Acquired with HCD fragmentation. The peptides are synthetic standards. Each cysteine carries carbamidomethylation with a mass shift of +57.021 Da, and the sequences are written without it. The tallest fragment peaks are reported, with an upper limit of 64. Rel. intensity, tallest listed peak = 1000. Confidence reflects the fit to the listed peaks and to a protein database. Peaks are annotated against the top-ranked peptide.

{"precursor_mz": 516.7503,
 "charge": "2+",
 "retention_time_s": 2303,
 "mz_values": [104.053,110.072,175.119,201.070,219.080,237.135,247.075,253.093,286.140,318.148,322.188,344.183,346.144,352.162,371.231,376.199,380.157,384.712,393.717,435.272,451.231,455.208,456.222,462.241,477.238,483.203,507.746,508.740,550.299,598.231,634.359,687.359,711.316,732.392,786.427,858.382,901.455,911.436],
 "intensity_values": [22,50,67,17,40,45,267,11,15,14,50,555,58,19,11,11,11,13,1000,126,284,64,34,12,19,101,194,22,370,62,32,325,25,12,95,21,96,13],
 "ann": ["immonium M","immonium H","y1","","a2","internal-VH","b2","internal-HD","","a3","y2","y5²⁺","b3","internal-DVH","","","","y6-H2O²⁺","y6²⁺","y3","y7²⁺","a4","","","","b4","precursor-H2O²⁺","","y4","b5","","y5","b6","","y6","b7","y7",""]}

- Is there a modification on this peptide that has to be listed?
  The answer is no.

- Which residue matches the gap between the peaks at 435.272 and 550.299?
  A difference of 115.027 is observed; it matches aspartate (D), residue mass 115.027.

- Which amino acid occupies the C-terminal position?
  R, arginine.

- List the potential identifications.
  MDVHDLFR
Posterior probability: 0.99
Next best: none in contention